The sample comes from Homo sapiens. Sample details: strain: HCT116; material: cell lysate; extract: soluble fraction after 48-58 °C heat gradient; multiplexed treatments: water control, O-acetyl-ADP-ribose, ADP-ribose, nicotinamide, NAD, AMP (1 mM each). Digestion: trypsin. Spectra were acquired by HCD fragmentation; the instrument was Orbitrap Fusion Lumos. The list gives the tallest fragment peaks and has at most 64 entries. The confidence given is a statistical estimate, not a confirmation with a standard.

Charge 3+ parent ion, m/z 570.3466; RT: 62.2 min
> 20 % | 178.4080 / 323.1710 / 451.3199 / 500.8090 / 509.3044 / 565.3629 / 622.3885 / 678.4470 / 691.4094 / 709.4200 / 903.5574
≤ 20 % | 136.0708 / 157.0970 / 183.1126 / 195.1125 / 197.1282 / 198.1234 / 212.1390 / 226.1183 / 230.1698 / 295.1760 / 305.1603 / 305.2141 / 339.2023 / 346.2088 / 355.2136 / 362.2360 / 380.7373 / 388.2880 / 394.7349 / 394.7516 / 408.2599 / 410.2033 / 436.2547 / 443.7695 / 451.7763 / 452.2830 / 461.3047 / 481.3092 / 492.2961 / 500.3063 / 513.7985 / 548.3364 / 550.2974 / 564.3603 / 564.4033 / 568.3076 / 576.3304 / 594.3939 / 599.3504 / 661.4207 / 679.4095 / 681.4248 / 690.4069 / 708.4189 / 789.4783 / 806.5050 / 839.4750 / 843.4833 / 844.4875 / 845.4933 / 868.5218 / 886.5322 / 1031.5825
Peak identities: [(451.3199, "y(1)"), (565.3629, "y(2)"), (678.4470, "y(3)"), (806.5050, "y(4)"), (903.5574, "y(5)"), (452.2830, "y(5) 2+"), (500.8090, "y(6) 2+"), (362.2360, "b(1)"), (509.3044, "b(2)"), (622.3885, "b(3)"), (709.4200, "b(4)"), (1031.5825, "b(7)"), (548.3364, "y(2)-NH3"), (661.4207, "y(3)-NH3"), (789.4783, "y(4)-NH3"), (886.5322, "y(5)-NH3"), (443.7695, "y(5)-NH3 2+"), (492.2961, "y(6)-NH3 2+"), (691.4094, "b(4)-H2O"), (481.3092, "a(2)"), (594.3939, "a(3)"), (681.4248, "a(4)"), (195.1125, "int. PP"), (198.1234, "int. PQ-CO"), (226.1183, "int. PQ"), (323.1710, "int. PPQ"), (339.2023, "int. PQL"), (410.2033, "int. SPPQ"), (436.2547, "int. PPQL"), (550.2974, "int. PPQLN"), (305.2141, "cleaved tag")]
Rank 1: (+304.21)-GFLSPPQLNK(+304.21), confident, 99%
Mods: a TMTpro tag on the N-terminus and a TMTpro tag on K10
Chemical formula: C67[13C]14H131N15[15N]4O20
Calculated mass: 1708.0169 Da
Precursor error: +0.6 ppm
Cleavages seen: 9 of 9
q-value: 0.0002
Specificity: one end was not made by the enzyme